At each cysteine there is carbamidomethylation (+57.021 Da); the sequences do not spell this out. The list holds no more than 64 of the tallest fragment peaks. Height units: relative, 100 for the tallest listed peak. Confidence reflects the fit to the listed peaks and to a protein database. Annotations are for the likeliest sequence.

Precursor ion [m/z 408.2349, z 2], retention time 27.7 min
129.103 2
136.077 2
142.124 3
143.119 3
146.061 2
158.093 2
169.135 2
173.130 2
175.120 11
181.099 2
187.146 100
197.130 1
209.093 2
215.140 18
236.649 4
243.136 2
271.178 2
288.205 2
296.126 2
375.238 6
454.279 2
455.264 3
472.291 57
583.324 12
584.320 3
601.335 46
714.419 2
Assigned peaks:
y1-NH3 158.093
y1 175.120
a2 187.146
b2-H2O 197.130
b2 215.140
y4++ 236.649
internal IE 243.136
y2-NH3 271.178
y2 288.205
y3 375.238
y4-H2O 454.279
y4-NH3 455.264
y4 472.291
y5-H2O 583.324
y5 601.335
y6 714.419
Leading candidate: TIEPSLR - 50% or TLEPSLR - 50%
The I/L forms fit the peaks equally well.

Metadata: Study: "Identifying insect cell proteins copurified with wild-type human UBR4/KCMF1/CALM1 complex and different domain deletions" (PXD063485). Organism: Trichoplusia ni. Sample details: strain: High Five cells; material: purified recombinant human UBR4/KCMF1/CALM1 complex with copurified insect proteins; extract: HisTrap affinity and size-exclusion purification. The proteins underwent trypsin digestion. The instrument was Orbitrap Exploris 480, and the fragmentation method was HCD.